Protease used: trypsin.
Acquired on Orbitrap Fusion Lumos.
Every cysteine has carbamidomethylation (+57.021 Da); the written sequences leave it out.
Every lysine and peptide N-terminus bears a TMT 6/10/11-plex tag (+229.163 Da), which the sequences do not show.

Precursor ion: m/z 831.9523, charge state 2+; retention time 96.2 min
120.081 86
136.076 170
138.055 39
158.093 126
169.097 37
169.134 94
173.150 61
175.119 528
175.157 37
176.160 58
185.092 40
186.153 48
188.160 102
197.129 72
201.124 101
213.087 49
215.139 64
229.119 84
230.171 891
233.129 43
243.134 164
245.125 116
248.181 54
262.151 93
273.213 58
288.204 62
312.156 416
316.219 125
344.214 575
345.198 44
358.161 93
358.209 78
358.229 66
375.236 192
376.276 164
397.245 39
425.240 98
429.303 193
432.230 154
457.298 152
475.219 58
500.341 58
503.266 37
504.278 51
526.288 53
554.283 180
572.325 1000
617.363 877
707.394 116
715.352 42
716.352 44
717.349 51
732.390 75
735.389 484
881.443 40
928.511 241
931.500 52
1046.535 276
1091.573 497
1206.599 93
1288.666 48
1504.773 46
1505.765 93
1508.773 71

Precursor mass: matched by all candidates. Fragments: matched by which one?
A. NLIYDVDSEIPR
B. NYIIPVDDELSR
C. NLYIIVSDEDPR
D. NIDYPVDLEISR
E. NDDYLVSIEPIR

Select D (NIDYPVDLEISR).

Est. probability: 0.99
Fragment matches: 136.076: Y immonium, 158.093: y1-17, 169.134: PV-28 internal, 175.119: y1, 197.129: PV internal, 201.124: IS internal, 215.139: LE-28 internal, 229.119: ID internal, 230.171: cleaved tag, 243.134: LE internal, 245.125: y2-17, 262.151: y2, 312.156: PVD internal, 316.219: a1, 344.214: b1, 358.161: DLE internal, 358.209: y3-17, 375.236: y3, 425.240: PVDL internal, 429.303: a2, 457.298: b2, 475.219: DYPV internal, 504.278: y4, 554.283: PVDLE internal, 572.325: b3, 617.363: y5, 707.394: a4, 732.390: y6, 735.389: b4, 928.511: y8, 1046.535: b7, 1091.573: y9, 1206.599: y10, 1288.666: b9